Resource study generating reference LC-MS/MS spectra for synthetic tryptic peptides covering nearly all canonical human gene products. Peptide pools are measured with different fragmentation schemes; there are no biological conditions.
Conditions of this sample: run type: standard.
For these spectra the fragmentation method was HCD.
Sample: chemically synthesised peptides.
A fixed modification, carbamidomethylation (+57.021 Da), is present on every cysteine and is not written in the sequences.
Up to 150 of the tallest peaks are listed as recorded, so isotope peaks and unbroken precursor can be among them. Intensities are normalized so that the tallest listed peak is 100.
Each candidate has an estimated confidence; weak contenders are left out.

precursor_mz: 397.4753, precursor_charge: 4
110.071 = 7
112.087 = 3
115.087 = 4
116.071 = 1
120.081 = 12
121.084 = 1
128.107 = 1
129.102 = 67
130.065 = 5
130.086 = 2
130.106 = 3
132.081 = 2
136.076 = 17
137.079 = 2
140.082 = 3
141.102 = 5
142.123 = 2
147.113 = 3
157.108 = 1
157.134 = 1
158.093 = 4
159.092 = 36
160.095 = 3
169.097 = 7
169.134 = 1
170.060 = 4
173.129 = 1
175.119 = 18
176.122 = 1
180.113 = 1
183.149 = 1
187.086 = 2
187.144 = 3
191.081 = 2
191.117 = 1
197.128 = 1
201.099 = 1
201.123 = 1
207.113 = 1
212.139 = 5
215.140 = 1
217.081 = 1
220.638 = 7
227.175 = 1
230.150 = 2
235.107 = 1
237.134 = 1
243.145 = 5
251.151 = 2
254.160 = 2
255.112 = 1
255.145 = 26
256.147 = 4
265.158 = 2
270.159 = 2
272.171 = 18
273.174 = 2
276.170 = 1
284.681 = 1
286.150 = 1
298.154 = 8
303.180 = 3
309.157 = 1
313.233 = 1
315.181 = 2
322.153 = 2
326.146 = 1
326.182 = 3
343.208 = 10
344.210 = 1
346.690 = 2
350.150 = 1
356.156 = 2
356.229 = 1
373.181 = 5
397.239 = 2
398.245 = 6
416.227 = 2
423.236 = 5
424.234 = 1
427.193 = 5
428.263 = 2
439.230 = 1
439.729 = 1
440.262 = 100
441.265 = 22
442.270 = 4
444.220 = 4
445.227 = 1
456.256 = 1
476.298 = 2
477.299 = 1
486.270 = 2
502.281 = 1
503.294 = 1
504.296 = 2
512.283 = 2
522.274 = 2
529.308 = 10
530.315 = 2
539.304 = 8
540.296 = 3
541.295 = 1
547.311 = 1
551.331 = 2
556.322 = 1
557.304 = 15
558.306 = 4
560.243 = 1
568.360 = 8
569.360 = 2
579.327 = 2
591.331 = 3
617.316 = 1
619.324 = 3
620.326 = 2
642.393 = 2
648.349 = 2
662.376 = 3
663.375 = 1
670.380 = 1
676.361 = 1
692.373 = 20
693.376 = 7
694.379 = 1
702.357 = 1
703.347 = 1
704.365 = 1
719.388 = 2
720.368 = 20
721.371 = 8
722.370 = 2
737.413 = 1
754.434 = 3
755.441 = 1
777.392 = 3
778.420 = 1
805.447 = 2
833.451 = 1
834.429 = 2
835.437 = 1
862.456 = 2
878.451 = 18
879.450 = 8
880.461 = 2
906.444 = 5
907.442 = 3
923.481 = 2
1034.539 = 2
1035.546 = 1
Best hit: ITDRALYWKPAPR (prob. 98%)
Modifications: none; Precursor mass error: -0.5 ppm; Matched intensity: 51%; Backbone bonds with an ion: 9 of 12; Neutral mass: 1585.872 Da; Order not fixed by the main ion series: I1-T2, D3-R4, L6-Y7
Fragment assignments:
m/z 440.262: y4
m/z 159.092: imm(W)
m/z 255.145: y2-NH3
m/z 441.265: y4 iso1
m/z 175.119: y1
m/z 272.171: y2
m/z 136.076: imm(Y)
m/z 557.304: b5
m/z 343.208: y3
m/z 529.308: a5
m/z 568.360: y5
m/z 169.097: internal PA
m/z 423.236: y4-NH3
m/z 141.102: internal PA-CO
m/z 373.181: internal TDR
m/z 158.093: y1-NH3
m/z 558.306: b5 iso1
m/z 444.220: internal TDRA
m/z 256.147: y2-NH3 iso1
m/z 442.270: y4 iso2
m/z 160.095: imm(W) iso1
m/z 112.087: imm(R-NH3)
m/z 326.182: y3-NH3
m/z 754.434: y6
m/z 591.331: internal LYWK
m/z 187.144: a2
m/z 530.315: a5 iso1
m/z 569.360: y5 iso1
m/z 273.174: y2 iso1
m/z 315.181: internal WK
m/z 504.296: internal RALY
m/z 322.153: internal YW-CO
m/z 551.331: y5-NH3
m/z 137.079: imm(Y) iso1
m/z 254.160: y2-H2O
m/z 486.270: b4
m/z 215.140: b2
m/z 344.210: y3 iso1
m/z 456.256: internal DRAL
m/z 833.451: b7
m/z 176.122: y1 iso1
m/z 157.108: y1-H2O
m/z 445.227: internal TDRA iso1
m/z 284.681: y5++
m/z 197.128: b2-H2O
m/z 217.081: internal TD
m/z 350.150: internal YW
m/z 276.170: y5-NH3++
m/z 755.441: y6 iso1